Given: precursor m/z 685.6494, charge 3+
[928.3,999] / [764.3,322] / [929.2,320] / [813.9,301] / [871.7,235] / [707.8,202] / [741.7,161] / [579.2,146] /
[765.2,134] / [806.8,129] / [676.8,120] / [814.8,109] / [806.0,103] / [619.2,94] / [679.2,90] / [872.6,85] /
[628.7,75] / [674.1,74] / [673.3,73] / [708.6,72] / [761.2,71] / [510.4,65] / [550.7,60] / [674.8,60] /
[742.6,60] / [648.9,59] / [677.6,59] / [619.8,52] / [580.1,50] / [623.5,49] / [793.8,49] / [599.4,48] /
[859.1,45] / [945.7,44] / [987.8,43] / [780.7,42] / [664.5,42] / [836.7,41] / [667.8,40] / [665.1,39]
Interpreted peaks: 648.9 is y_10(2+); 741.7 is y_13(2+); 806.0 is y_14(2+); 871.7 is y_15(2+); 928.3 is y_16(2+); 619.2 is y_16(3+)
What it could be:
1. TVLMEGAGHMPQEDWPEK (0.90)
PTMs: none
Chemical formula: C89H135N23O29S2
Share of listed intensity explained: 34%
Cleavages seen: 5 of 17
Protein: AB hydrolase-1 domain-containing protein (SELMODRAFT_235851, D8T2A8)
Protein positions: 304-321
Protein's organism: Selaginella moellendorffii
Measured neutral mass: 2053.926 Da
Order not shown by the fragments: T1-V2, G6-G8, H9-K18

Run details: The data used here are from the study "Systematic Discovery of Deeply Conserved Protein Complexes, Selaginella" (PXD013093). Biological source: Selaginella moellendorffii. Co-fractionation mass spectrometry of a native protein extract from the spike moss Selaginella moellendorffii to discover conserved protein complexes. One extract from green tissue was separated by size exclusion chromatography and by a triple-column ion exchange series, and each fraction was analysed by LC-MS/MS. Sample conditions: run type: fraction series; material: green tissue; extract: native protein extract, size exclusion chromatography; fraction: SEC fraction 26. The proteins underwent trypsin digestion. Data acquired on Orbitrap Fusion Lumos. MS2 resolution: low (0.5 m/z tolerance).